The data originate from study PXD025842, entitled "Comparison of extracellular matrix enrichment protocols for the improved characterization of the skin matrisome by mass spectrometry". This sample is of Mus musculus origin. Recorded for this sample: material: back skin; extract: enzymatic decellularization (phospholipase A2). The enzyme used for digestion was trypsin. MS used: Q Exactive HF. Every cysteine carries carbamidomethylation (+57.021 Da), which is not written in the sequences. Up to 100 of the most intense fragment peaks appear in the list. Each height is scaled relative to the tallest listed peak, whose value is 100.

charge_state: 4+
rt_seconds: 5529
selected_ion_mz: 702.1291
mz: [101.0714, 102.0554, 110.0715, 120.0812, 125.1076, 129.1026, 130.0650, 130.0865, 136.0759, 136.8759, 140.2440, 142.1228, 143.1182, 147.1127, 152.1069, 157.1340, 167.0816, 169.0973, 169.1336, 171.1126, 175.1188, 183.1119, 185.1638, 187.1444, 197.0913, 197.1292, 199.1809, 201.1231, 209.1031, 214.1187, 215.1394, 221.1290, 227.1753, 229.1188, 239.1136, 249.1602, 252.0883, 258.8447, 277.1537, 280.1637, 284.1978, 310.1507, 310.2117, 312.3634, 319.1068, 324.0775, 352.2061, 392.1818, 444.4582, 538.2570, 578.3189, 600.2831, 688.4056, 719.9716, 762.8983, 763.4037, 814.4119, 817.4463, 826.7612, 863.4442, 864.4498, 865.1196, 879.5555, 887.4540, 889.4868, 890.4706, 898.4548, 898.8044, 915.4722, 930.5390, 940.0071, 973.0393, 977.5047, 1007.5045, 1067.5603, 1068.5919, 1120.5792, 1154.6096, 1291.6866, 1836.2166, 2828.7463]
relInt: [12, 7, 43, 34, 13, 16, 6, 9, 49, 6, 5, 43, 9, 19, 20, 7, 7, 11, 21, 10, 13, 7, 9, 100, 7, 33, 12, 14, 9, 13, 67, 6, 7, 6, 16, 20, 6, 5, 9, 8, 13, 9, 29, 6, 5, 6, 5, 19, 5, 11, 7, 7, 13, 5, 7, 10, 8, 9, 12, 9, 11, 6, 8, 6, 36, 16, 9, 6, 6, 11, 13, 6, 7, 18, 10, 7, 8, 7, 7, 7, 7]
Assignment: LTLYDIAHTPGVAADLSHIETRANVK (0.90)
Calculated monoisotopic mass: 2804.4821 Da
Mass error: +1.9 ppm
Cleavages seen: 10 of 25
Protein's organism: Mus musculus
Precursor neutral mass: 2804.487 Da
Residues whose order the peaks leave open: L1-T2, Y4-H8, P10-V12, A13-L16, S17-H18, T21-V25
Matched peaks:
- a2, 187.1444
- b2, 215.1394
- imm. Y, 136.0759
- imm. H, 110.0715
- y17^2, 889.4868
- b2-H2O, 197.1292
- b3-H2O, 310.2117
- internal LY-CO, 249.1602
- y1, 147.1127
- internal LYD, 392.1818
- internal HT, 239.1136
- y1-H2O, 129.1026
- internal LS, 201.1231
- internal NV, 214.1187
- y18^2, 940.0071
- y6, 688.4056
- y23^3, 826.7612
- y8, 930.5390
- y24^3, 864.4498
- y14^2 iso1, 763.4037
- internal VA, 171.1126
- internal AH, 209.1031
- internal LY, 277.1537
- y7, 817.4463
- internal VA-CO, 143.1182
- y1-NH3, 130.0865
- internal AHT, 310.1507
- y14^2, 762.8983
- imm. E, 102.0554
- y10, 1154.6096
- internal LS-H2O, 183.1119
- internal DI, 229.1188